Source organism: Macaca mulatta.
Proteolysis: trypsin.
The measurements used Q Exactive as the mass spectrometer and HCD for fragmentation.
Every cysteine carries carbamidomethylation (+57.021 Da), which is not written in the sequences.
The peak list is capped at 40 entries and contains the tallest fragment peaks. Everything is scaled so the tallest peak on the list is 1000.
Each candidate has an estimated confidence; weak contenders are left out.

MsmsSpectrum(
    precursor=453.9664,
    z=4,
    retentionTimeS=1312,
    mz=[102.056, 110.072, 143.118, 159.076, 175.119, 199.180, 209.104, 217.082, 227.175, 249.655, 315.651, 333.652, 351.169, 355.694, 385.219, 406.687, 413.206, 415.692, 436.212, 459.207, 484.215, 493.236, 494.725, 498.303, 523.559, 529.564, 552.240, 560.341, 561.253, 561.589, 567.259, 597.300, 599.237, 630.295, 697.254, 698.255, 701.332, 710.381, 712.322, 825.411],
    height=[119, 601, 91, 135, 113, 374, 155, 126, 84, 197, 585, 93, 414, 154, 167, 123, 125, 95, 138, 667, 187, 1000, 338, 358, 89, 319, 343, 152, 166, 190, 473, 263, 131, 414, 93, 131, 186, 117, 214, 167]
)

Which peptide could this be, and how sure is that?
LLRDPDDASEAHGSSSR, very strong

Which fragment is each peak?
175.119 = y1, 436.212 = y4, 493.236 = y5, 630.295 = y6, 315.651 = y6^2, 701.332 = y7, 351.169 = y7^2, 415.692 = y8^2, 459.207 = y9^2, 494.725 = y10^2, 552.240 = y11^2, 529.564 = y15^3, 567.259 = y16^3, 227.175 = b2, 498.303 = b4, 249.655 = b4^2, 710.381 = b6, 355.694 = b6^2, 825.411 = b7, 413.206 = b7^2, 406.687 = y8-H2O^2, 199.180 = a2, 159.076 = int AS, 209.104 = int AH, 217.082 = int SE, 385.219 = int LRD, 484.215 = int RDPD, 102.056 = imm. E, 110.072 = imm. H

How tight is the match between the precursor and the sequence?
Error -1.8 ppm vs. calculated m/z 453.9672.

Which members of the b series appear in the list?
b2, b4, b6 and b7.

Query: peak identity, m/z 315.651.
m/z: 315.651 | Ion: y6^2 | Description: the last 6 residues (HGSSSR), charge 2+